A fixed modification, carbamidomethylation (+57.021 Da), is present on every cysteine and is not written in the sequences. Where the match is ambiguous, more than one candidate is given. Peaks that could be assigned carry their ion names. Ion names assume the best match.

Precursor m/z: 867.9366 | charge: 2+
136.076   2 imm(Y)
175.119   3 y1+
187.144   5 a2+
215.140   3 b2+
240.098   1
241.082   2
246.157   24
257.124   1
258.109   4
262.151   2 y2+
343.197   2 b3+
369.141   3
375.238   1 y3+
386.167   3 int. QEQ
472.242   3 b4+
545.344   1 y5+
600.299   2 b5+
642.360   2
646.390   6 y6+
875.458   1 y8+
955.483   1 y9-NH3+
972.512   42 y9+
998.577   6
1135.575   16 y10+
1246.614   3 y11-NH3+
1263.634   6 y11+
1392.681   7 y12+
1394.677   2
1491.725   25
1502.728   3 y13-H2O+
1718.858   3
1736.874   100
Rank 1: TLQEQYPNDTGLLSR
P(correct): 0.99
PTMs: none
Monoisotopic mass: 1733.8584 Da
Error: +0.1 ppm
Explained intensity: 39%
Bonds covered: 11 of 14
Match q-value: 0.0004
Measured neutral mass: 1733.859 Da

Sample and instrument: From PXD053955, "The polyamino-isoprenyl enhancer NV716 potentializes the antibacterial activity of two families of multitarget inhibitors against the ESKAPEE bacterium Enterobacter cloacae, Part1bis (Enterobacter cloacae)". The sample comes from Enterobacter cloacae. Sample details: strain: ATCC 23355; material: cell lysate; extract: streptavidin enrichment of click-labelled proteins. Digest: trypsin. Which instrument? Q Exactive Plus. Multiply charged fragments may be listed at their singly charged m/z, since the data were charge-deconvoluted.